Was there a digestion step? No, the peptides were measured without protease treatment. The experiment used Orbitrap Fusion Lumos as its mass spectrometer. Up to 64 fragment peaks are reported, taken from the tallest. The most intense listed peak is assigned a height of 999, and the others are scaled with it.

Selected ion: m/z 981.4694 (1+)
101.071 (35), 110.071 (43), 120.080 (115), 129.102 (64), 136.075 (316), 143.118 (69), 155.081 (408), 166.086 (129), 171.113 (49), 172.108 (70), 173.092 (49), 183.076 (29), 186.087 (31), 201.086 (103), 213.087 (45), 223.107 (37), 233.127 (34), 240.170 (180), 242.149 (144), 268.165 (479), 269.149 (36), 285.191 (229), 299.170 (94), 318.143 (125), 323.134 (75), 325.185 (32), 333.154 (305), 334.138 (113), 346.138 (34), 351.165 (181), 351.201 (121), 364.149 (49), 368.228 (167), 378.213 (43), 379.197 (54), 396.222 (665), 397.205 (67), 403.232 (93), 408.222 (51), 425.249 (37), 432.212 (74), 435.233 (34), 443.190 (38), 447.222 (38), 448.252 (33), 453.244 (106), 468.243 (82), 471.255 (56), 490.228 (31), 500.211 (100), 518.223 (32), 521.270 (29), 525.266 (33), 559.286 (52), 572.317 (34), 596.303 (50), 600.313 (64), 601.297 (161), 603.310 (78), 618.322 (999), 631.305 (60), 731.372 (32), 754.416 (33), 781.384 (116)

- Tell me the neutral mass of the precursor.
  Subtract 1.00728 from the m/z and multiply the result by 1: 980.462 Da.

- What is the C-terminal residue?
  Phenylalanine, F.

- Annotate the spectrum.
  101.071 [imm. Q] | 120.080 [imm. F] | 136.075 [imm. Y] | 166.086 [y(1)] | 173.092 [a(2)] | 201.086 [b(2)] | 223.107 [y(2)] | 268.165 [int PGL] | 299.170 [int GLQ] | 318.143 [int YPG] | 333.154 [y(3)-H2O] | 351.165 [y(3)] | 364.149 [b(3)] | 396.222 [int PGLQ] | 443.190 [b(4)-H2O] | 447.222 [y(4)-NH3] | 453.244 [int PGLQG] | 490.228 [a(5)] | 500.211 [b(5)-H2O] | 518.223 [b(5)] | 521.270 [y(5)] | 601.297 [y(6)-NH3] | 603.310 [a(6)] | 618.322 [y(6)] | 631.305 [b(6)] | 781.384 [y(7)]

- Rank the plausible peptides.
  EAYPGLQGF
Confidence: 0.99

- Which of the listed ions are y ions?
  y1, y2, y3, y5, y6 and y7.

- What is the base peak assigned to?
  Assignment for m/z 618.322: y(6), i.e. the last 6 residues (PGLQGF), charge 1+.